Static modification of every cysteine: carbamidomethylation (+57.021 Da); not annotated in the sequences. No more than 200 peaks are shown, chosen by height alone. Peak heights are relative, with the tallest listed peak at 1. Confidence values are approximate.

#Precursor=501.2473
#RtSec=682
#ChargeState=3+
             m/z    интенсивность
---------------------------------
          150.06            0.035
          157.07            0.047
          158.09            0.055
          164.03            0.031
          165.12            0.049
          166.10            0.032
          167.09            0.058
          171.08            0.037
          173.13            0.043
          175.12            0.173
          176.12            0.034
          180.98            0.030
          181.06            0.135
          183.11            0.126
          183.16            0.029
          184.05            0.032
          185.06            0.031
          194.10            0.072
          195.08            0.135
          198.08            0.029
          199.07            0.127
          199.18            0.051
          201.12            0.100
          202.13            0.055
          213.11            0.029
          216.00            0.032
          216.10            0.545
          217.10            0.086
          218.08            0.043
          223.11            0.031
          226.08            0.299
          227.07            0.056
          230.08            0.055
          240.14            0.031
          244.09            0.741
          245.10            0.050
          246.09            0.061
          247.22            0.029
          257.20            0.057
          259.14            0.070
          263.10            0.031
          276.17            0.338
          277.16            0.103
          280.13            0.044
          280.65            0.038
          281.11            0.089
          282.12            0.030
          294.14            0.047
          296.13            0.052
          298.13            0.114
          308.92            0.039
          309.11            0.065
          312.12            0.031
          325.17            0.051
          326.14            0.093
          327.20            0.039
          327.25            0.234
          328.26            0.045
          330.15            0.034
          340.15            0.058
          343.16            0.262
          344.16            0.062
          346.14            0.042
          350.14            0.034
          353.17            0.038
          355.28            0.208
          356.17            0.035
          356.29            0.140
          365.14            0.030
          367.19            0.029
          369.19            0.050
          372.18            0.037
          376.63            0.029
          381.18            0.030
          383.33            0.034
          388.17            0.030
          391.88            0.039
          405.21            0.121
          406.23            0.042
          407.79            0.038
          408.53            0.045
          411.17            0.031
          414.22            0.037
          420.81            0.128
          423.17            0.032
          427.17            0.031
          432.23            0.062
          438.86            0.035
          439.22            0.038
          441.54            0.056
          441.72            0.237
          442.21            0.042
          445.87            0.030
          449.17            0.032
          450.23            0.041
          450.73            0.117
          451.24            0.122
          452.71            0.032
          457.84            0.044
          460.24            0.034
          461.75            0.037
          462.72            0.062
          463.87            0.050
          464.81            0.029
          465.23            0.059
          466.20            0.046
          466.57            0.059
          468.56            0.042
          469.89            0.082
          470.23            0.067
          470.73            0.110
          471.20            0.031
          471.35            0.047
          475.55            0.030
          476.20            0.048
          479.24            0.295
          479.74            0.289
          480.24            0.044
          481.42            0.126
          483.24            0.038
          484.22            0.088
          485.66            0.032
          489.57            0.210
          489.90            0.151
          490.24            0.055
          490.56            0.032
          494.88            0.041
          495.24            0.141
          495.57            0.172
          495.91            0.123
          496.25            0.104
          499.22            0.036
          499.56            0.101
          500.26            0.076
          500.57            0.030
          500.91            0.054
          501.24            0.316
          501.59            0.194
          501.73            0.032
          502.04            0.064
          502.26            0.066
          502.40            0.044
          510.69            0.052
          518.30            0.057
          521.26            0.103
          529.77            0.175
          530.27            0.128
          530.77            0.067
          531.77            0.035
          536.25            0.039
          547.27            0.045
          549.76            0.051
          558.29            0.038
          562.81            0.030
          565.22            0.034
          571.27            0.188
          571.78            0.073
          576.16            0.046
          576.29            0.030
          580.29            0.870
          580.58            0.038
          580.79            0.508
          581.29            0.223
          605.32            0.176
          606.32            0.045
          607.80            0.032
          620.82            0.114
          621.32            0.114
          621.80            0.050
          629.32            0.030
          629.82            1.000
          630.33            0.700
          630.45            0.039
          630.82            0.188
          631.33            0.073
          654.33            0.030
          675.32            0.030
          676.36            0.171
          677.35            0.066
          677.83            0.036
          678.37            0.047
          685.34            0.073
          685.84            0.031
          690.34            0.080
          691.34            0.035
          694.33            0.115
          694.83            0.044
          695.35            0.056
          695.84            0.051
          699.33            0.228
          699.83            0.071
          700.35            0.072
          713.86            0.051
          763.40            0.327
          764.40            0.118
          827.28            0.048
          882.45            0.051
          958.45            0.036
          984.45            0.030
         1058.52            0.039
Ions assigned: {"158.09": "y1-17", "173.13": "VT-28 internal", "175.12": "y1", "176.12": "y1 M+1", "183.11": "VT-18 internal", "194.10": "y3-18^2", "201.12": "VT internal", "216.10": "a2", "217.10": "a2 M+1", "226.08": "b2-18", "227.07": "b2-17", "244.09": "b2", "245.10": "b2 M+1", "259.14": "y2-17", "276.17": "y2", "326.14": "b3-17", "343.16": "b3", "405.21": "y3", "441.72": "y8-18^2", "442.21": "y8-17^2", "450.73": "y8^2", "470.23": "y9-18^2", "470.73": "y9-17^2", "479.24": "y9^2", "479.74": "y9^2 M+1", "484.22": "b10-17^2", "495.24": "p-18^3", "495.57": "p-17^3", "495.91": "p-17^3 M+1", "518.30": "y4", "521.26": "y10-17^2", "529.77": "y10^2", "530.27": "y10^2 M+1", "530.77": "y10^2 M+2", "571.27": "y11-18^2", "571.78": "y11-18^2 M+1", "580.29": "y11^2", "580.79": "y11^2 M+1", "581.29": "y11^2 M+2", "605.32": "y5", "606.32": "y5 M+1", "620.82": "y12-18^2", "621.32": "y12-17^2", "629.82": "y12^2", "630.33": "y12^2 M+1", "676.36": "y6", "685.34": "y13-18^2", "685.84": "y13-18^2 M+1", "694.33": "y13^2", "694.83": "y13^2 M+1", "763.40": "y7", "882.45": "y8-18", "984.45": "b10", "1058.52": "y10"}
Rank 1: NEVTTGHSASIETR (prob. 0.99)
Mods: none
Elemental formula: C60H100N20O25
Theoretical neutral mass: 1500.7168 Da
Mass error: +2.1 ppm
Matched intensity: 55%
Cleavages seen: 13 of 13
Stretches of unproven order: none

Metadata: Sampled organism(s): Akkermansia muciniphila ATCC BAA-835. The study builds a proteomic database of the mucin-degrading gut bacterium Akkermansia muciniphila ATCC BAA-835 grown in different nutrient conditions, from defined to complex media. Whole-cell proteomes were compared across growth media to describe energy metabolism, fermentation and mucin-degrading enzymes. Sample conditions: strain: ATCC BAA-835; material: whole cells. Enzyme: trypsin.